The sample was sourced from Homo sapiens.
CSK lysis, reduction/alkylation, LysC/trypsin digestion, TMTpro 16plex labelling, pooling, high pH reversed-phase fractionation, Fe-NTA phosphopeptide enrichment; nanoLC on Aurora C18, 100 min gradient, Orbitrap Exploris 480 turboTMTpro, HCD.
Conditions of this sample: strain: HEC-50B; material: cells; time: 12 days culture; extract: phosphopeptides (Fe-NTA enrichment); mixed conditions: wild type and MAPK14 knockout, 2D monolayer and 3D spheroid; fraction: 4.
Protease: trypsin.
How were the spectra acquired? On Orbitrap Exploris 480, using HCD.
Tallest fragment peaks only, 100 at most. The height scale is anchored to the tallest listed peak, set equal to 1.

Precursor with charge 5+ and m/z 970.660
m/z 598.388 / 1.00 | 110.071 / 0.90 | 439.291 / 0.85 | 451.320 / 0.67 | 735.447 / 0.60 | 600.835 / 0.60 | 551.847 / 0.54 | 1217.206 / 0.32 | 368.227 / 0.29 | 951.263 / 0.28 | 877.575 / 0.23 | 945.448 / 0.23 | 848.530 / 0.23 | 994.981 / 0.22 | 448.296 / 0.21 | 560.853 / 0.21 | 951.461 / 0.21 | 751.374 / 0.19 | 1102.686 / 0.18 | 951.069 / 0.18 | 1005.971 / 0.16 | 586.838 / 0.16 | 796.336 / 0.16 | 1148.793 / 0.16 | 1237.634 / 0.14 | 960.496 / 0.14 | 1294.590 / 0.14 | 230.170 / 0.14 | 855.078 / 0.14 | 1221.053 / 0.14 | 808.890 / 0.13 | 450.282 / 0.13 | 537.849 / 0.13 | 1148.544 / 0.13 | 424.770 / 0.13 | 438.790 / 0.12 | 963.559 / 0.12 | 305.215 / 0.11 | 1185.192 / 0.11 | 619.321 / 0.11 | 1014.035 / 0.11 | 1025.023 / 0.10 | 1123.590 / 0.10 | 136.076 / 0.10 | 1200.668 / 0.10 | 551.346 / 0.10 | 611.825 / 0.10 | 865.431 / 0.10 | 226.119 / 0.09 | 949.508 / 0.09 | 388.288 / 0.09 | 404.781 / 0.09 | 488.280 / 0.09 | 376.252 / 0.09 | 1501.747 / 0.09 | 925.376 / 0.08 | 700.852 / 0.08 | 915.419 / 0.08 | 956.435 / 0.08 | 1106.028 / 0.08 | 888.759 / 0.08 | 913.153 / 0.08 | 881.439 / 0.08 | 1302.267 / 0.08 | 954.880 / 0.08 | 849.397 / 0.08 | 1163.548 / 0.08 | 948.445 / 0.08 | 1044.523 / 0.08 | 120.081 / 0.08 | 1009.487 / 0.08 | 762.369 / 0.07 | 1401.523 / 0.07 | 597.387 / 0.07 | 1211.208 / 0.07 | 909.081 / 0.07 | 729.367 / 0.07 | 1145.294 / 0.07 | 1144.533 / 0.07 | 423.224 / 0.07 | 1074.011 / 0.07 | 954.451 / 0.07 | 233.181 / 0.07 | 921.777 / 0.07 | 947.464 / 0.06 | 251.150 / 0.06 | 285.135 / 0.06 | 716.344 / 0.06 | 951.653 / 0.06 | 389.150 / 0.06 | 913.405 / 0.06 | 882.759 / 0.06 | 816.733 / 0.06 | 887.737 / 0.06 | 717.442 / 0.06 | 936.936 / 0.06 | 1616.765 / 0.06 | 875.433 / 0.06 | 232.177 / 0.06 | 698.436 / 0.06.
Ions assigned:
ion	m/z
y1	451.320
y2	598.388
y3	735.447
y3(2+)	368.227
y4	848.530
y4(2+)	424.770
y5	963.559
y6	1123.590
y7	1237.634
y7(2+)	619.321
y8(2+)	700.852
y9	1501.747
y9(2+)	751.374
y10	1616.765
y10(2+)	808.890
y11(2+)	865.431
y12(2+)	945.448
y13(2+)	994.981
y14(2+)	1044.523
b22(3+)	954.451
y3-H2O	717.442
y12-NH3(2+)	936.936
int(C(+57.02)LD)	389.150
int(PPVE)	423.224
immonium H	110.071
immonium F	120.081
immonium Y	136.076
cleaved tag	305.215
Best candidate: YSRAK(+304.21)SPQPPVEEEDEHFDDTVVC(+57.02)LDTYNC(+57.02)DLHFK(+304.21)
Probability: 0.90
Modified residues: a TMTpro tag on K5, carbamidomethylation on C24, carbamidomethylation on C30 and a TMTpro tag on K35
Molecular formula: C200[13C]14H320N50[15N]4O70S2
Calculated monoisotopic mass: 4848.2933 Da
Bonds covered: 14 of 34
Source protein: Heterogeneous nuclear ribonucleoprotein U (HNRNPU, Q00839)
Protein positions: 266-300
Order not shown by the fragments: Y1-T21